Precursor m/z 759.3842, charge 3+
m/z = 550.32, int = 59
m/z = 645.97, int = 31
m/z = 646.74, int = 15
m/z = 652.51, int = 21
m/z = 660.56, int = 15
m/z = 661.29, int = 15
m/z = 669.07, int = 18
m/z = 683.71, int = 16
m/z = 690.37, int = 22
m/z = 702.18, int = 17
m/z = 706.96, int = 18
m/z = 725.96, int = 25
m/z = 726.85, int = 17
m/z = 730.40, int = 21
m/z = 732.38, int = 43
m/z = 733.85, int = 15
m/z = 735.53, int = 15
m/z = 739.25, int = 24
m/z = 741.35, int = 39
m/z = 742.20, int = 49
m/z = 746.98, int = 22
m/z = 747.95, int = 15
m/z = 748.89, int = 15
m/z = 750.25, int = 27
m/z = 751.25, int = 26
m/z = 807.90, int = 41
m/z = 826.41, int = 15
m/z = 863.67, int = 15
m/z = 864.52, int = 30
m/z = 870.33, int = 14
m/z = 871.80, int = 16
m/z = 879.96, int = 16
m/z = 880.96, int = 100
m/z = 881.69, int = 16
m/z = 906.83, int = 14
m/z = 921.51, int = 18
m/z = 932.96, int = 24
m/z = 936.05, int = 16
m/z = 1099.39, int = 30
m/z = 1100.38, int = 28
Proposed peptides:
- IIAHPQYSNLLEAYLDC[Carbamidomethyl]QK - 90%
Theoretical neutral mass: 2275.1307 Da
Precursor mass error: +0.0 ppm
Matched intensity: 21%
Cleavages seen: 5 of 18
Observed mass: 2275.131 Da
Residues whose order the peaks leave open: I1-S8, N9-E12, D16-K19
Peaks accounted for:
550.32: y4
807.90: b14(2+)
725.96: b13(2+)
690.37: b12(2+)
921.51: y15(2+) or b16(2+)
683.71: y11(2+)
826.41: y6
660.56: b6 or y16(3+)

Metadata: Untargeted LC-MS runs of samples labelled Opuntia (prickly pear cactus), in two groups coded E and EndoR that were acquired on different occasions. Digestion: trypsin. Peptide fragmentation: CID. Fragment masses are of low resolution, good to about 0.5 m/z.